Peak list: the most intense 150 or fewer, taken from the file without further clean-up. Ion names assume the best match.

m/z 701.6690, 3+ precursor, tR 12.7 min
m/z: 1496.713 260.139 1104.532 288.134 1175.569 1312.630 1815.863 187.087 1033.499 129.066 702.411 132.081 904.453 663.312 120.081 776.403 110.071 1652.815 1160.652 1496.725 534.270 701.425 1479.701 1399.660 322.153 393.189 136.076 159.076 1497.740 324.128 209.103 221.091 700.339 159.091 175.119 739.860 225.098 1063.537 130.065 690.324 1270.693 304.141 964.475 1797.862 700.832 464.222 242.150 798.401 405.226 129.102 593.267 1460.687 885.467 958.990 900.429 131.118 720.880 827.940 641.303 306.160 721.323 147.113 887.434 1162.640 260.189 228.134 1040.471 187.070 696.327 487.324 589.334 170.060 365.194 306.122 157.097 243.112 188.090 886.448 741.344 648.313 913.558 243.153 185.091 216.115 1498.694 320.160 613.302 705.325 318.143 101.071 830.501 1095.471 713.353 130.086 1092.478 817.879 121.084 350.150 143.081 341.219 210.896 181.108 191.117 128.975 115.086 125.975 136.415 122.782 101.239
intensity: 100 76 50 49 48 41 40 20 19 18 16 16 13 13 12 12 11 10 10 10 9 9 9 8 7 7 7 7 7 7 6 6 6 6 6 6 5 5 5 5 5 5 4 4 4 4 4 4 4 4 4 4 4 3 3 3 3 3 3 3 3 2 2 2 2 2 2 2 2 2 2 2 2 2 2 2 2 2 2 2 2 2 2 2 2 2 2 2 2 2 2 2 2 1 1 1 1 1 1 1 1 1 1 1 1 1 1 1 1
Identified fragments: 175.12 (y1 +R), 306.16 (y2 +M), 405.23 (y3 +V), 534.27 (y4 +E), 663.31 (y5 +E), 776.40 (y6 +L), 904.45 (y7 +Q), 1033.50 (y8 +E), 1104.53 (y9 +A), 1175.57 (y10 +A), 1312.63 (y11 +H), 1399.66 (y12 +S), 1496.71 (y13 +P), 798.40 (y14^2+ +V), 1652.82 (y15 +G), 1815.86 (y16 +Y), 288.13 (b2 +TW), 1797.86 (b16), 886.45 (y7-18), 887.43 (y7-17), 648.31 (y11-17^2+), 1479.70 (y13-17), 739.86 (y13-18^2+), 260.14 (a2), 115.09 (internal-AA-28), 129.10 (internal-GV-28), 143.08 (internal-AA), 157.10 (internal-GV), 181.11 (internal-HA-28), 185.09 (internal-PS), 209.10 (internal-HA), 221.09 (internal-YG), 225.10 (internal-SH), 242.15 (internal-QL), 304.14 (internal-PSH-18), 320.16 (internal-YGV), 322.15 (internal-PSH), 350.15 (internal-WY), 393.19 (internal-PSHA), 464.22 (internal-PSHAA), 593.27 (internal-PSHAAE), 101.07 (Q immonium), 110.07 (H immonium), 136.08 (Y immonium), 159.09 (W immonium), 243.15 (internal-QL 13C)
Top candidate: TWYGVPSHAAEQLEEVMR (secure, 98%)
Modified residues: none
Elemental formula: C93H139N25O29S
Matched intensity: 71%
Bond coverage: 16 of 17
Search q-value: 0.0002
Measured neutral mass: 2101.985 Da
Stretches of unproven order: T1-W2

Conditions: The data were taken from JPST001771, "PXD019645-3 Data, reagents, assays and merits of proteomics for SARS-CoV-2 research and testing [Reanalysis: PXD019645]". Sample details: material: cells. The peptides come from proteins digested with trypsin. MS/MS acquired on Orbitrap Fusion Lumos.